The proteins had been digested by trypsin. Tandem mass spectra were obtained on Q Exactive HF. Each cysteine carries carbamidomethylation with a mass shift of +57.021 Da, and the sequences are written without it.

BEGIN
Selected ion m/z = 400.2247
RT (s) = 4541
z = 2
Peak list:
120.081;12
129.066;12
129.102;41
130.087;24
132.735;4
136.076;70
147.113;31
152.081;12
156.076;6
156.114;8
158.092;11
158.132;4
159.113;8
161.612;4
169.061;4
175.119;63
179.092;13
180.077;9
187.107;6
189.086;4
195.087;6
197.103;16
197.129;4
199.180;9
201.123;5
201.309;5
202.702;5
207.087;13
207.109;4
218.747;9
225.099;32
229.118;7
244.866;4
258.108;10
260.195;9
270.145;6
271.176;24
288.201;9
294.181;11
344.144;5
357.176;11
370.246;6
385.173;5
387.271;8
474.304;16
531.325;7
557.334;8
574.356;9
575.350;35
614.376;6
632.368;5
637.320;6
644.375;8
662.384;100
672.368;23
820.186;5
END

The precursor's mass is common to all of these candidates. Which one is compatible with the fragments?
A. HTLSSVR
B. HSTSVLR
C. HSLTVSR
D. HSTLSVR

The answer is B.

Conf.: very high
Fragment ions:
- 158.092: y1-NH3
- 159.113: int(SV-CO)
- 175.119: y1
- 187.107: int(SV)
- 189.086: int(ST)
- 197.103: a2
- 207.087: b2-H2O
- 225.099: b2
- 271.176: y2-NH3
- 288.201: y2
- 370.246: y3-NH3
- 387.271: y3
- 474.304: y4
- 575.350: y5
- 644.375: y6-H2O
- 662.384: y6